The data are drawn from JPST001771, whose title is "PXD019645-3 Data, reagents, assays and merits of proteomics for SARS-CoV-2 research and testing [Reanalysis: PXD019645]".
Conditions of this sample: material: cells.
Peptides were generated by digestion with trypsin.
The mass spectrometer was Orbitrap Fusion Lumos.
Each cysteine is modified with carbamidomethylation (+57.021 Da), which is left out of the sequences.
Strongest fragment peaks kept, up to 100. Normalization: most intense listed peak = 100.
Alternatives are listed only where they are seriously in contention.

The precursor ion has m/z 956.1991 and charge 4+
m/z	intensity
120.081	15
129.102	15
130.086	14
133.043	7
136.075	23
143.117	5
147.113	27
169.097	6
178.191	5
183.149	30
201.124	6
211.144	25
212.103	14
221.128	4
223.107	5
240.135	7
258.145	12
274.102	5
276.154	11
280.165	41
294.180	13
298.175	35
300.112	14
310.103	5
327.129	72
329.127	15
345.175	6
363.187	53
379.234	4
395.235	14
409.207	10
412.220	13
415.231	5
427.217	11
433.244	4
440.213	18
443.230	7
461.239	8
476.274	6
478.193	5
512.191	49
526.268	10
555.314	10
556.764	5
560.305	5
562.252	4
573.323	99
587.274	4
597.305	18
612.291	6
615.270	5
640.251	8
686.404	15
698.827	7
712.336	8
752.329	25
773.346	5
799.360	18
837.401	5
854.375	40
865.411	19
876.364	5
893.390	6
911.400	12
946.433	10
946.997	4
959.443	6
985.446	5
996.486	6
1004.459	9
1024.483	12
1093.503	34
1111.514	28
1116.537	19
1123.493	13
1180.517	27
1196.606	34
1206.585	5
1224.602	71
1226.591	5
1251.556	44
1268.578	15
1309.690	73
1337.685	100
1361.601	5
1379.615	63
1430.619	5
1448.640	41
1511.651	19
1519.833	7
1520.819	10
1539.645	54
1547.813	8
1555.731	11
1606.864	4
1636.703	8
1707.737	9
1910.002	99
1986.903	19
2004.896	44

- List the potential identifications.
  GIFCHHLEEGAQCPAPLSYVPNDLLGFSDAMTFK
Probability correct: 0.99

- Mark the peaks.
    120.08 immonium F
  129.10 y1-18
  130.09 y1-17
  133.04 immonium C(cam)
  136.08 immonium Y
  143.12 a2
  147.11 y1
  274.10 int(SDA)
  280.17 int(PLS-18)
  294.18 y2
  298.18 int(PLS)
  327.13 int(PND)
  329.13 int(CPA)
  379.23 int(PAPL)
  440.21 int(PNDL)
  461.24 int(PLSY)
  526.27 y4
  560.31 int(PLSYV)
  562.25 b9^2+
  587.27 a5
  597.31 y5
  615.27 b5
  712.34 y6
  752.33 b6
  799.36 y7
  854.38 b15^2+
  865.41 b7
  946.43 y8
  959.44 b17^2+
  985.45 y9-18
  1116.54 y10
  1123.49 b9
  1180.52 b10
  1251.56 b11
  1361.60 b12-18
  1379.62 b12
  1511.65 a13
  1539.65 b13
  1555.73 y14
  1636.70 b14
  1707.74 b15
  1986.90 b18-18
  2004.90 b18

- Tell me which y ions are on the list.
  y1, y2, y4, y5, y6, y7, y8, y10 and y14.

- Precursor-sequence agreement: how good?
  The calculated m/z is 956.1995, so the error is -0.4 ppm.

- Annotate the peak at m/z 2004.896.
  The ion at m/z 2004.896 is b18, corresponding to the first 18 residues (GIFCHHLEEGAQCPAPLS), charge 1+.

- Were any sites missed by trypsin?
  No site was missed.